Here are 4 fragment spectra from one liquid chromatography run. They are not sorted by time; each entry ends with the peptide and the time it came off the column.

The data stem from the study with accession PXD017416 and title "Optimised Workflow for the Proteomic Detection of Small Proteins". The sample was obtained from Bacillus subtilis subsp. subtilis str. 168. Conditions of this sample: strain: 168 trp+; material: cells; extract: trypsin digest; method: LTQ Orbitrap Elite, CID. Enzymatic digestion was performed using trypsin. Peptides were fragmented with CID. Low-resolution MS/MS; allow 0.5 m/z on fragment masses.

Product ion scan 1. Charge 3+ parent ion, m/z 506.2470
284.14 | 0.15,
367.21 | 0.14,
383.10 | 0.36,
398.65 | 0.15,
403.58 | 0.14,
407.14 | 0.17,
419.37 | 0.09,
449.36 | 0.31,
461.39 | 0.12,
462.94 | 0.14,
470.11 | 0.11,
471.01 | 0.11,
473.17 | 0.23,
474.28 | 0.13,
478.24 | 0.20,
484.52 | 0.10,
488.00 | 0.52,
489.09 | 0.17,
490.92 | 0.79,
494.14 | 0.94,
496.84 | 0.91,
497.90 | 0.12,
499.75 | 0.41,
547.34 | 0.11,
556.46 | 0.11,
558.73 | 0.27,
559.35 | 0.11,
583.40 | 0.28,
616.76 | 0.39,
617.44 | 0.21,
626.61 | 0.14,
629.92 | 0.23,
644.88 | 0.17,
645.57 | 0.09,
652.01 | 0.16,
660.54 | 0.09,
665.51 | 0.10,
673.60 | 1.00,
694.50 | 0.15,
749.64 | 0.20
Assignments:
- 284.14: y2
- 383.10: y3
- 583.40: y5
- 499.75: y9 2+
- 556.46: y10 2+
- 629.92: y11 2+
- 694.50: y12 2+
- 617.44: b11 2+
- 478.24: y4-H2O
Sequences that fit:
* EEFLSEAQSLVQH (0.99)
tR = 105.9 min

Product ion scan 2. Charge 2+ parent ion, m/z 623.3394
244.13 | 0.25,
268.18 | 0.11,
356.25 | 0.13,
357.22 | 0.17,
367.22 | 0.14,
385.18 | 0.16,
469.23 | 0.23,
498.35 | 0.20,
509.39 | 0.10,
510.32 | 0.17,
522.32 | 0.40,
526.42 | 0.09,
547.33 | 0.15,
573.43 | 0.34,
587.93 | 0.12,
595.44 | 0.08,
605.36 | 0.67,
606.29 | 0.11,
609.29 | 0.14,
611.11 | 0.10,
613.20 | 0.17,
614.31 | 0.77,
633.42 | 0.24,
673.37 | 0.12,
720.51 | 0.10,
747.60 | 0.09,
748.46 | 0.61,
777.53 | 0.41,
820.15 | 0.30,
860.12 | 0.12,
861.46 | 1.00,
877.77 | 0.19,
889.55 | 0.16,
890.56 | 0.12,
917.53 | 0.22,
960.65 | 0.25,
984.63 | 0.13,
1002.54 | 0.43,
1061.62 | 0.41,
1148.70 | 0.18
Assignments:
- 244.13: y2
- 633.42: y5
- 748.46: y6
- 861.46: y7
- 960.65: y8
- 1061.62: y9
- 1148.70: y10
- 385.18: b4
- 498.35: b5
- 613.20: b6
- 889.55: b8
- 1002.54: b9
- 469.23: y4-NH3
- 268.18: b3-H2O
- 367.22: b4-H2O
- 595.44: b6-H2O
- 984.63: b9-H2O
- 357.22: y3 or a4
- 614.31: p-H2O 2+
Sequences that fit:
* PSTVIDFEIPK (0.99)
tR = 99.0 min

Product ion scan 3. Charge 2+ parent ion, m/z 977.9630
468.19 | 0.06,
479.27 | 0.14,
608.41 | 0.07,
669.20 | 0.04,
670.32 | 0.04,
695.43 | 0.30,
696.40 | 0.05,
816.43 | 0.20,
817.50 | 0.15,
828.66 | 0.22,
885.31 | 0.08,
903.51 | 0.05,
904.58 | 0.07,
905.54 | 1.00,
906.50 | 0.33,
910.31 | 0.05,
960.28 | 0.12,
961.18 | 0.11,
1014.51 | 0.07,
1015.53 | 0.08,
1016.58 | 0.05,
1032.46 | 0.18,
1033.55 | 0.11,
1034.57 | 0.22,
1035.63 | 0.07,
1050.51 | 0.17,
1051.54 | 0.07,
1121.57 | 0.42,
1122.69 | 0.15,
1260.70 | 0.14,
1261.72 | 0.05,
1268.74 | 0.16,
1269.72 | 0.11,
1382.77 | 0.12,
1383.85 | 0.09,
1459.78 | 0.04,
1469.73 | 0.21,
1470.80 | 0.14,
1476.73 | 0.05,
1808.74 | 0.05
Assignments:
- 479.27: y4
- 608.41: y5
- 695.43: y6
- 905.54: y8
- 1034.57: y9
- 1121.57: y10
- 1268.74: y11
- 1382.77: y12
- 1469.73: y13
- 828.66: y14 2+
- 885.31: y15 2+
- 1050.51: b9
- 1260.70: b11
- 1476.73: b13
- 1808.74: b16
- 468.19: b4-H2O
- 816.43: b7-H2O
- 903.51: b8-H2O
- 1032.46: b9-H2O
- 1459.78: b13-NH3
- 696.40: y6 isotope
- 906.50: y8 isotope
- 1033.55: b9-H2O isotope
- 1035.63: y9 isotope
- 1051.54: b9 isotope
- 1122.69: y10 isotope
- 1261.72: b11 isotope
- 1269.72: y11 isotope
- 1383.85: y12 isotope
- 1470.80: y13 isotope
Sequences that fit:
* EGLWSNFSEPISEGFQK (0.99)
tR = 122.3 min

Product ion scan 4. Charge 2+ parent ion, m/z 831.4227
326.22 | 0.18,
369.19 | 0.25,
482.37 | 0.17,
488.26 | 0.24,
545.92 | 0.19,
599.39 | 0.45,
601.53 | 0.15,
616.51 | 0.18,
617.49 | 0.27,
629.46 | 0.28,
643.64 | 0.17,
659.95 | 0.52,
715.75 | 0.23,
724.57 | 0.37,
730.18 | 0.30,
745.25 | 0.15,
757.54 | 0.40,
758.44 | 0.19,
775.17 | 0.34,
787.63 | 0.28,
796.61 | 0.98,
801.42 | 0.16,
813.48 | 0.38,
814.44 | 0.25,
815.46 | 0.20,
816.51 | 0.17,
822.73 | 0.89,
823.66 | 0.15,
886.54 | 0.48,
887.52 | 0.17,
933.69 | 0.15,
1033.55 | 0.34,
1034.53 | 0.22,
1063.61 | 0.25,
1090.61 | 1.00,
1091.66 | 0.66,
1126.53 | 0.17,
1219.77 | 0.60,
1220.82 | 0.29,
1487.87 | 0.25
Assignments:
- 369.19: y2
- 482.37: y3
- 629.46: y4
- 757.54: y5
- 886.54: y6
- 1090.61: y8
- 545.92: y8 2+
- 1219.77: y9
- 659.95: y10 2+
- 724.57: y11 2+
- 775.17: y12 2+
- 1487.87: b12
- 326.22: b3-H2O
- 1033.55: y7 or b9
- 822.73: p-H2O 2+
- 1091.66: y8 isotope
- 1220.82: y9 isotope
Sequences that fit:
* LTEVEGFEQFLH(cam)R (0.90)
tR = 102.3 min